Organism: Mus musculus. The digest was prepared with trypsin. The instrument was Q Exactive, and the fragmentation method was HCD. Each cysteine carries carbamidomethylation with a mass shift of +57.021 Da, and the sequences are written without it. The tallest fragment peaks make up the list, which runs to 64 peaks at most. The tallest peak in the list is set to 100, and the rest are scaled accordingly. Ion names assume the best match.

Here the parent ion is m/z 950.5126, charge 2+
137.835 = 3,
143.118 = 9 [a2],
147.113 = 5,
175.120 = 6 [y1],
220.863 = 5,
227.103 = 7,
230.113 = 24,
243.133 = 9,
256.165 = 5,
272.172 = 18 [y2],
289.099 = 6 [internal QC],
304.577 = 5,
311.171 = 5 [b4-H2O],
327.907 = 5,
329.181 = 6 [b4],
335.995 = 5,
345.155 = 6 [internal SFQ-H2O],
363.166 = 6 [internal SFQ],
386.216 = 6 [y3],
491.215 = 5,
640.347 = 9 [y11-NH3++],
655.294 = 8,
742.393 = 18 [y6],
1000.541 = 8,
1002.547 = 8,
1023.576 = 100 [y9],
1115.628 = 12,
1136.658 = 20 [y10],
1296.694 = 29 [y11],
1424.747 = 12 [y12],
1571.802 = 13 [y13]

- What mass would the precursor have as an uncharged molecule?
  Mass (neutral) 1899.011 Da, computed as (m/z − 1.00728) × 2.

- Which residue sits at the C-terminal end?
  Arginine, written R.

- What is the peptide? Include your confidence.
  GIASFQCLPALGLWNPR
Assignment confidence: 90%
Close rivals: nothing close

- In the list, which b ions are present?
  b4.

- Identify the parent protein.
  Adhesion G protein-coupled receptor L1 (Adgrl1, Q80TR1), residues 504 to 520.

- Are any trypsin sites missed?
  No missed cleavages.